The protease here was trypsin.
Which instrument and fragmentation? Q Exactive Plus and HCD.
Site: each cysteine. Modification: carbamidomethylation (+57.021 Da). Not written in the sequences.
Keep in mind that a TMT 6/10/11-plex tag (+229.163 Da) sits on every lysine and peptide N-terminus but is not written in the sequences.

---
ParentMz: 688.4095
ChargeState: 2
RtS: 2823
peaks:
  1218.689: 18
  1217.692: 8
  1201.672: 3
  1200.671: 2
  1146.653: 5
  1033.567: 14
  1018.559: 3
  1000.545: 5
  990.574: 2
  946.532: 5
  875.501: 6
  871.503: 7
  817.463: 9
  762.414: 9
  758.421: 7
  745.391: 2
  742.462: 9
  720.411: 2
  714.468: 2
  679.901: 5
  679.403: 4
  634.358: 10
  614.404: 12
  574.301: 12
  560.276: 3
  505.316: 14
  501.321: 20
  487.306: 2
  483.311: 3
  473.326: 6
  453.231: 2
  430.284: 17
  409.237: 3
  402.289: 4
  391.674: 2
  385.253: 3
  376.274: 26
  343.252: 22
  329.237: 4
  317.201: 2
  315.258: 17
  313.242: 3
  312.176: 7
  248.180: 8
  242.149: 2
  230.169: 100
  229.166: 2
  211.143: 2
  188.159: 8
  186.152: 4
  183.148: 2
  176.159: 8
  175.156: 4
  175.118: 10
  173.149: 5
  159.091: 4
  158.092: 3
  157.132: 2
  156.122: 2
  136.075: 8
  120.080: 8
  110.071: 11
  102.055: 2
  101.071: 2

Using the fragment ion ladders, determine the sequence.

Precursor at m/z 688.4095 and 2+, hence neutral mass 1374.804 Da.

y ions, from the C-terminus, starting at water plus a proton (19.018):
y1 376.274: +357.256 = K(+229.16)
y2 505.316: +129.042 = E
y3 634.358: +129.042 = E
y4 762.414: +128.056 = Q
y5 875.501: +113.087 = L/I
y6 946.532: +71.031 = A
y7 1033.567: +87.035 = S
Intact peptide (MH+) less the final y ion: 342.24 = L/I with the terminal +229.16

The b series is read from the N-terminus and starts from a proton (1.007):
b1 343.252: +342.245 = L/I with the terminal +229.16
b2 430.284: +87.032 = S
b3 501.321: +71.037 = A
b4 614.404: +113.083 = L/I
b5 742.462: +128.058 = Q
b6 871.503: +129.041 = E
b7 1000.545: +129.042 = E
From the end of the b ladder to the whole peptide (MH+, less water): 357.26 = K(+229.16)

The spectrum is assigned to LSALQEEK, calculated mass 1374.812 Da. These steps cannot tell L from I.

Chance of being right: 0.99
Assignments: imm. Q (101.071) | imm. E (102.055) | whole tag (230.169) | int(LQ) (242.149) | a1 (315.258) | b1 (343.252) | y1 (376.274) | a2 (402.289) | b2 (430.284) | a3 (473.326) | b3-H2O (483.311) | y2-H2O (487.306) | b3 (501.321) | y2 (505.316) | b4 (614.404) | y3 (634.358) | parent-H2O++ (679.403) | parent-NH3++ (679.901) | a5 (714.468) | b5 (742.462) | y4-NH3 (745.391) | y4 (762.414) | b6 (871.503) | y5 (875.501) | y6 (946.532) | b7 (1000.545) | y7 (1033.567)